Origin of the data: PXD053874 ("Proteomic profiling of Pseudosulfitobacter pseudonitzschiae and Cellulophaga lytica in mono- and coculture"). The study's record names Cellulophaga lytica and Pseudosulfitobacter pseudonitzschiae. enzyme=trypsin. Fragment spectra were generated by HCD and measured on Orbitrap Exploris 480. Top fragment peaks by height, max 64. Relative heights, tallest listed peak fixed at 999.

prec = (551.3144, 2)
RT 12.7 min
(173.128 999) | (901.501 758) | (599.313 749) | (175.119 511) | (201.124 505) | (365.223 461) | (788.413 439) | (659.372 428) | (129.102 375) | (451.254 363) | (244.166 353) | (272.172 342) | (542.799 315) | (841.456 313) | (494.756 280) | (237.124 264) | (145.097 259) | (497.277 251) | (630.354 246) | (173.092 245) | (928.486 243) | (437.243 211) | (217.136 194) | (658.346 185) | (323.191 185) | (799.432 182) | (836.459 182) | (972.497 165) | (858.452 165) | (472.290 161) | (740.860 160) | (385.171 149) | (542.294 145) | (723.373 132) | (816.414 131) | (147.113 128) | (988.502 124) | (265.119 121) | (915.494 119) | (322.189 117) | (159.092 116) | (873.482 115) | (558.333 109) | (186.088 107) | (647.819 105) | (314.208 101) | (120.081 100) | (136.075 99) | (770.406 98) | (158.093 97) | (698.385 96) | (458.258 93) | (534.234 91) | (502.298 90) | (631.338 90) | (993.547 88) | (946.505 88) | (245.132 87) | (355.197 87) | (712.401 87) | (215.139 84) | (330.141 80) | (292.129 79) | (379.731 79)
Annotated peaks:
- 147.113: y1 +K
- 244.166: y2 +P
- 659.372: y6
- 788.413: y7 +E
- 901.501: y8 +L
- 451.254: y8^2
- 201.124: b2 +SI
- 314.208: b3 +L
- 858.452: b8
- 129.102: y1-18
- 355.197: y3-18
- 770.406: y7-18
- 173.128: a2
- 542.799: parent-17^2
Best candidate: SILETGKEPK
Confidence: firm, 99%
Modifications: none; Elemental formula: C48H84N12O17; Precursor error: +5.9 ppm; Intensity explained: 37%; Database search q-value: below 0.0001; Measured neutral mass: 1100.614 Da